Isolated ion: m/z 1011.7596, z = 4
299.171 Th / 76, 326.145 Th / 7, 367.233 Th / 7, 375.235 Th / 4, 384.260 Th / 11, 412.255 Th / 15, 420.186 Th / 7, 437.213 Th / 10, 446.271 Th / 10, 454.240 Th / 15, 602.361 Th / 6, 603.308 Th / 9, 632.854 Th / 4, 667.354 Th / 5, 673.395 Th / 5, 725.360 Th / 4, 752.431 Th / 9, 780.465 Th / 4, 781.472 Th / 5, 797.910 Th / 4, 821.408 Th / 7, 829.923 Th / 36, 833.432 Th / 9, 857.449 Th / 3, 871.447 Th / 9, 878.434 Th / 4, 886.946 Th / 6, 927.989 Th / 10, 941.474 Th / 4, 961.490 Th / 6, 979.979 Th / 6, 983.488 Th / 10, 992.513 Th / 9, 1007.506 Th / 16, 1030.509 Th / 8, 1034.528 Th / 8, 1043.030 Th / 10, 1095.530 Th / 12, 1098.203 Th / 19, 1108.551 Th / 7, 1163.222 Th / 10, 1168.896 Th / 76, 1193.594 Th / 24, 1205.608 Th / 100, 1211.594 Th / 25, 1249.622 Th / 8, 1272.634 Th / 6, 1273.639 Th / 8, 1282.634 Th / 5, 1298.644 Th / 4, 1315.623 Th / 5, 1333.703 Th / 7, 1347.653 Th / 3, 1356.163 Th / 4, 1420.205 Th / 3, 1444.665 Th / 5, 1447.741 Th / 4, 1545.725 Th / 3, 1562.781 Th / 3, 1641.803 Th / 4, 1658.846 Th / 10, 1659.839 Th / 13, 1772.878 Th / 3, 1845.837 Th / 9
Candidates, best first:
#1 LNALKPDNRIESEGGFIETWNPNNKPFQC[Carbamidomethyl]AGVALSR isolated at M+1 - more likely than not, 70%
#2 LNALKPDNRIESEGGFIETWN[Deamidated]PNNKPFQC[Carbamidomethyl]AGVALSR - less likely, 10%
The extra dalton could be deamidation or an isotope peak.
Matched peaks for the first candidate:
1205.608: y11
299.171: b3
829.923: y15(2+)
454.240: internal PNNK
412.255: b4
1659.839: y15+i
384.260: a4
446.271: y4
927.989: b17(2+)
1043.030: b19(2+)
1658.846: y15
992.513: b18(2+)
871.447: b16(2+)
833.432: y8
603.308: y11(2+)
752.431: b7
1034.528: b19-NH3(2+)
1030.509: y18(2+)
1333.703: y12
1108.551: y10
326.145: internal NPN
821.408: y15-NH3(2+)
886.946: y16(2+)
1272.634: y34(3+)
602.361: y6
979.979: y17(2+)
961.490: y9
673.395: y7
667.354: y12(2+)
878.434: y16-NH3(2+)
1641.803: y15-NH3
375.235: y3
1447.741: y13
725.360: internal PDNRIE
1298.644: b23(2+)
797.910: b15(2+)
632.854: b11(2+)
1772.878: y16

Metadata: The digesting enzyme was trypsin. Instrument for these spectra: Q Exactive HF.